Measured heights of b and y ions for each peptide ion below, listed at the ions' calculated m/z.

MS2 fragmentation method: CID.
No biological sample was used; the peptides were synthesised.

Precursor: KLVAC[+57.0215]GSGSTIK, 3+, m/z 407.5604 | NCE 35
147.113	33	y1
242.186	17	b2
286.665	100	b5²⁺
296.669	33	y6²⁺
315.176	33	b6²⁺
325.179	33	y7²⁺
341.255	50	b3
358.692	83	b7²⁺
387.202	33	b8²⁺
412.292	50	b4
430.718	17	b9²⁺
440.713	50	y9²⁺
448.277	17	y4
481.242	50	b10²⁺
490.247	33	y10²⁺
505.298	100	y5
537.784	100	b11²⁺
546.790	67	y11²⁺
572.323	50	b5
592.330	33	y6
629.344	33	b6
649.352	100	y7

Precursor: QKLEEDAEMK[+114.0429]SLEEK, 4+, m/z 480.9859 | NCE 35
147.113	4	y1
185.626	1	b3²⁺
250.147	1	b4²⁺
257.161	4	b2
259.645	3	y4²⁺
276.155	14	y2
283.156	3	y6³⁺
303.161	3	y5²⁺
326.836	3	y7³⁺
370.245	3	b3
372.182	7	b6²⁺
393.529	5	y9³⁺
405.198	15	y3
407.701	4	b7²⁺
424.230	18	y6²⁺
431.871	5	y10³⁺
439.543	12	b10³⁺
468.554	19	b11³⁺
472.222	100	b8²⁺
474.885	55	y11³⁺
489.750	15	y7²⁺
499.287	2	b4
506.249	5	b12³⁺
518.282	13	y4
537.742	25	b9²⁺
549.263	6	b13³⁺
554.271	6	y8²⁺
555.594	4	y13³⁺
589.790	15	y9²⁺
592.277	7	b14³⁺
598.293	5	y14³⁺
605.314	37	y5
628.330	7	b5
647.303	17	y10²⁺
658.811	4	b10²⁺
702.327	6	b11²⁺
711.824	4	y11²⁺
743.357	2	b6
758.869	1	b12²⁺
776.346	3	y12²⁺
814.394	4	b7
832.888	2	y13²⁺
847.452	2	y6
943.437	2	b8
1074.477	1	b9

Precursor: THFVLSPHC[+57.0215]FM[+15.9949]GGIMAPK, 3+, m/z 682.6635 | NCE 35
239.114	16	b2
243.129	1	b4²⁺
244.166	6	y2
280.167	1	y5²⁺
315.203	3	y3
386.182	12	b3
410.706	2	y8²⁺
446.243	4	y4
460.243	2	b8²⁺
484.241	2	y9²⁺
485.251	7	b4
540.258	2	b9²⁺
559.327	3	y5
564.256	6	y10²⁺
598.335	11	b5
613.792	1	b10²⁺
616.349	4	y6
632.785	21	y11²⁺
673.370	21	y7
724.828	9	y13²⁺
744.332	3	b13²⁺
781.370	18	y14²⁺
782.420	7	b7
800.874	7	b14²⁺
820.406	3	y8
830.904	27	y15²⁺
866.394	6	b15²⁺
901.912	10	b16²⁺
904.438	100	y16²⁺
919.478	4	b8
967.474	7	y9
1127.505	4	y10

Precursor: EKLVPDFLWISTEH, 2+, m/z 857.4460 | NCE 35
258.145	3	b2
371.229	5	b3
470.297	21	b4
471.768	5	b8²⁺
473.199	6	y4
586.283	4	y5
622.801	2	y10²⁺
672.335	1	y11²⁺
682.377	4	b6
772.362	9	y6
792.925	5	y13²⁺
829.445	5	b7
885.446	3	y7
942.529	3	b8
1032.515	7	y8
1128.609	2	b9
1147.542	2	y9
1241.693	4	b10
1244.595	100	y10
1343.663	9	y11
1456.747	7	y12
1558.815	3	b13

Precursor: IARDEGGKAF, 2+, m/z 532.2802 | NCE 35
166.086	7	y1
185.128	1	b2
237.123	10	y2
341.230	2	b3
365.218	3	y3
414.222	56	b8²⁺
440.220	1	y8²⁺
449.741	100	b9²⁺
456.257	12	b4
475.738	2	y9²⁺
479.261	8	y5
585.299	11	b5
608.304	4	y6
642.321	6	b6
699.342	24	b7
723.331	2	y7
827.437	30	b8
898.474	1	b9

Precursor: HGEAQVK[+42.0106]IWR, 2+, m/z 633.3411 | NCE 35
195.088	20	b2
311.651	1	b6²⁺
324.130	17	b3
361.198	23	y2
395.167	12	b4
471.780	1	y7²⁺
474.282	23	y3
523.226	15	b5
536.301	9	y8²⁺
546.285	7	b9²⁺
564.812	2	y9²⁺
622.294	25	b6
644.388	36	y4
743.456	33	y5
792.400	17	b7
871.515	37	y6
905.484	23	b8
942.552	80	y7
1071.595	67	y8
1091.563	11	b9
1128.616	100	y9

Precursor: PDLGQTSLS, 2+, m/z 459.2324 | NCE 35
213.087	3	b2
219.134	6	y2
306.166	3	y3
407.214	100	y4
612.299	7	b6
699.331	37	b7
812.415	96	b8